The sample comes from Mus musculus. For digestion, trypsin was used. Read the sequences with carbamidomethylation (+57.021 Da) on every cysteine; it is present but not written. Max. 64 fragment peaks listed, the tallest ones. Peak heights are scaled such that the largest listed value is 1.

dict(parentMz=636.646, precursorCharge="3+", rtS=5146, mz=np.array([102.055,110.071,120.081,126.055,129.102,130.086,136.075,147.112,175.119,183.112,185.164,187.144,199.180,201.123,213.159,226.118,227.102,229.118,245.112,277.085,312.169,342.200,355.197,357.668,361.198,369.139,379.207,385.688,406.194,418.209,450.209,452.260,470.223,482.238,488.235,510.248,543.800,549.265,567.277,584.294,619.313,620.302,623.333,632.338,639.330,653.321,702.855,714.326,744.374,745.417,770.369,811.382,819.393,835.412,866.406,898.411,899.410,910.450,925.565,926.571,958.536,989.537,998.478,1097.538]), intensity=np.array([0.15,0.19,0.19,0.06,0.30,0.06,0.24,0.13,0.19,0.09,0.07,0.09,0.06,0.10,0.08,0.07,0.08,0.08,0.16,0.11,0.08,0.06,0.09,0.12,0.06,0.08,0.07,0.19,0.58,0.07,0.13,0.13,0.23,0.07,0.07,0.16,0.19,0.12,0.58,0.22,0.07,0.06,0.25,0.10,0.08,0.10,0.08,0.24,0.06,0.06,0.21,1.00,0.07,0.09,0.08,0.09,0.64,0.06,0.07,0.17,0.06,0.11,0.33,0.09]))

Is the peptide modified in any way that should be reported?
Yes, the peptide carries oxidation on M6.

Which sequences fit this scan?
HLQMLM[Oxidation]EVVPPEKDPE (0.99)

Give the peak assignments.
245.112 (y2) | 488.235 (y4) | 714.326 (y6) | 357.668 (y6(2+)) | 811.382 (y7) | 406.194 (y7(2+)) | 910.450 (y8) | 379.207 (b3) | 510.248 (b4) | 623.333 (b5) | 312.169 (b5(2+)) | 770.369 (b6) | 385.688 (b6(2+)) | 899.410 (b7) | 450.209 (b7(2+)) | 998.478 (b8) | 1097.538 (b9) | 227.102 (y2-H2O) | 470.223 (y4-H2O) | 361.198 (b3-H2O) | 835.412 (b7-CH4SO) | 201.123 (int EV-CO) | 229.118 (int EV) | 277.085 (int M[Oxidation]E) | 355.197 (int PEK) | 567.277 (int PPEKD) | 102.055 (imm. E) | 110.071 (imm. H)

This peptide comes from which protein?
b(0,+)-type amino acid transporter 1 (Slc7a9, Q9QXA6), residues 472 to 487.

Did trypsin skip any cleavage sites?
Yes: after K13 (1 in all).

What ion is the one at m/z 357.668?
The peak at m/z 357.668 is the ion y6(2+), which here means the last 6 residues (PEKDPE), charge 2+.